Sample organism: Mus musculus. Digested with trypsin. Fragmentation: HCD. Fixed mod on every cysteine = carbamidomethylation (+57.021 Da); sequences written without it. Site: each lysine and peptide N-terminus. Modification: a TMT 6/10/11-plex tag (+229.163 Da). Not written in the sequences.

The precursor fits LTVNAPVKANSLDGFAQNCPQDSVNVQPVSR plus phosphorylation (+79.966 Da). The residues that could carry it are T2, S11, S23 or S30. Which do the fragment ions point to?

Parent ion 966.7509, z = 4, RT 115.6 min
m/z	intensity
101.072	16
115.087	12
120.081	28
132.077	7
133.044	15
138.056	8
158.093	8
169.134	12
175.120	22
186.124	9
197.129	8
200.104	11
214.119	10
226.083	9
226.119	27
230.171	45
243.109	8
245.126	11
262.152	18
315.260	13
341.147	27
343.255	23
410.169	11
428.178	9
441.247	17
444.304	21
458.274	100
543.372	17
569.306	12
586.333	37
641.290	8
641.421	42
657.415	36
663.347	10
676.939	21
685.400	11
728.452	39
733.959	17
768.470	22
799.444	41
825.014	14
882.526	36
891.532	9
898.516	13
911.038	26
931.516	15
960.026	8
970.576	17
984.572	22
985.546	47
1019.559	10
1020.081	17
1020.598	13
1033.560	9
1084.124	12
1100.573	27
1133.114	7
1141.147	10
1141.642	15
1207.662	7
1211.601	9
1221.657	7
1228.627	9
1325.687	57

The site is S11, that is, LTVNAPVKANS(ph)LDGFAQNCPQDSVNVQPVSR. Ion evidence (b8^2 at 641.421, b4 at 657.415 and b5 at 728.452) fits S11, not T2. Judged by y9 at 985.546, y10 at 1100.573 and y12 at 1325.687, the fit is to S11 and not to S23. Putting the modification on S11 matches y4 at 458.274, y9 at 985.546 and y12 at 1325.687; putting it on S30 does not.

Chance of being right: 0.99
Peak identities:
| m/z | ion |
|---|---|
| 101.072 | immonium Q |
| 120.081 | immonium F |
| 133.044 | immonium C(cam) |
| 158.093 | y1-NH3 |
| 169.134 | internal PV-CO |
| 175.120 | y1 |
| 186.124 | internal VN-CO |
| 197.129 | internal PV |
| 200.104 | internal AQ |
| 214.119 | internal VN |
| 226.119 | internal PQ |
| 230.171 | whole tag |
| 243.109 | internal QN |
| 245.126 | y2-NH3 |
| 262.152 | y2 |
| 315.260 | a1 |
| 341.147 | internal PQD |
| 343.255 | b1 |
| 428.178 | internal PQDS |
| 441.247 | y4-NH3 |
| 444.304 | b2 |
| 458.274 | y4 |
| 543.372 | b3 |
| 569.306 | y5-NH3 |
| 586.333 | y5 |
| 641.290 | internal PQDSVN |
| 641.421 | b8^2 |
| 657.415 | b4 |
| 663.347 | y12^2 |
| 676.939 | b9^2 |
| 685.400 | y6 |
| 728.452 | b5 |
| 733.959 | b10^2 |
| 768.470 | b11-H3PO4^2 |
| 799.444 | y7 |
| 825.014 | b12-H3PO4^2 |
| 882.526 | b13-H3PO4^2 |
| 898.516 | y8 |
| 911.038 | b14-H3PO4^2 |
| 931.516 | b13^2 |
| 960.026 | b14^2 |
| 984.572 | b15-H3PO4^2 |
| 985.546 | y9 |
| 1033.560 | b15^2 |
| 1084.124 | b17-H3PO4^2 |
| 1100.573 | y10 |
| 1133.114 | b17^2 |
| 1141.147 | b18-H3PO4^2 |
| 1141.642 | b18-H3PO4^2+i |
| 1211.601 | y11-NH3 |
| 1228.627 | y11 |
| 1325.687 | y12 |